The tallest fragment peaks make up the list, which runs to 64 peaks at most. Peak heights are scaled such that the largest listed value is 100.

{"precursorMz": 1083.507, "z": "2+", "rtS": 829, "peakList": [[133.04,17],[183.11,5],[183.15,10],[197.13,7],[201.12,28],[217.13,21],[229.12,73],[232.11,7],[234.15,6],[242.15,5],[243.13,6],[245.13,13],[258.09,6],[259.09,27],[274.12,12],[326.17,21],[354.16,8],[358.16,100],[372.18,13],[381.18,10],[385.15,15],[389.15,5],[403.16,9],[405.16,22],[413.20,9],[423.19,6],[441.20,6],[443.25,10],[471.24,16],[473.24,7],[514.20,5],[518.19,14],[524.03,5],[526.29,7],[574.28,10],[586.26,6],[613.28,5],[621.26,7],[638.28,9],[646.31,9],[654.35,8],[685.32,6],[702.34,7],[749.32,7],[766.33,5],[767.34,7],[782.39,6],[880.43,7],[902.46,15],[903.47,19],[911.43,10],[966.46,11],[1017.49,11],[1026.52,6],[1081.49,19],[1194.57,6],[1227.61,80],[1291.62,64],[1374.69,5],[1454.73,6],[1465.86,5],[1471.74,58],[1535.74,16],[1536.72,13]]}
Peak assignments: y2 +SK (234.15) | y3 +M(ox) (381.18) | y5 +QE (638.28) | y8 +SLQ (966.46) | y9 +D (1081.49) | y10 +L (1194.57) | y11 +P (1291.62) | y11++ (646.31) | y13 +PF (1535.74) | b2 +VE (229.12) | b3 +E (358.16) | b4 +L (471.24) | y5-CH4SO (574.28) | y5-NH3 (621.26) | y6-NH3 (749.32) | y11-CH4SO (1227.61) | y12-CH4SO (1374.69) | y13-CH4SO (1471.74) | a2 (201.12) | a4 (443.25) | PLD internal (326.17) | EEL-H2O internal (354.16) | EEL internal (372.18) | ELC(cam)-H2O internal (385.15) | ELC(cam) internal (403.16) | C(cam)PF internal (405.16) | PLDS internal (413.20) | PLDSL internal (526.29) | PLDSLQ internal (654.35) | immonium C(cam) (133.04)
Top hit: VEELC(cam)PFPLDSLQQEM(ox)SK
Probability: 99%
Competing matches: n/a
Modified residues: carbamidomethylation on C5 and oxidation on M16; Elemental formula: C93H148N22O33S2; Calculated mass: 2165.0021 Da; Share of listed intensity explained: 69%; Backbone bonds with an ion: 11 of 17; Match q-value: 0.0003; Measured neutral mass: 2164.999 Da; Residues the ladder does not order: V1-E2, P6-F7, S11-Q13, Q14-E15, S17-K18

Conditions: enzyme=trypsin. MS used: Orbitrap Fusion Lumos.